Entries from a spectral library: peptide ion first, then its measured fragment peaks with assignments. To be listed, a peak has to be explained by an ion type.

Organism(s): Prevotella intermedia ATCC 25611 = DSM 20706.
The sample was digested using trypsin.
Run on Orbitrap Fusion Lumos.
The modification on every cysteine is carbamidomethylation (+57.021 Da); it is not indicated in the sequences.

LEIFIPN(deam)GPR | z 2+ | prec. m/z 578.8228
86.096|0.53 [Imm-L/I], 120.081|0.29 [Imm-F], 175.119|0.18 [y1], 215.139|0.29 [a2], 233.165|0.21 [internal IF-CO], 243.134|0.76 [b2]
261.160|0.35 [internal IF], 329.194|0.81 [y3], 356.218|0.26 [b3], 444.220|0.28 [y4], 475.290|0.17 [a4], 503.289|0.20 [b4]
541.274|1.00 [y5], 654.357|0.18 [y6], 801.429|0.41 [y7], 914.513|0.35 [y8]
Assignment confidence: 0.99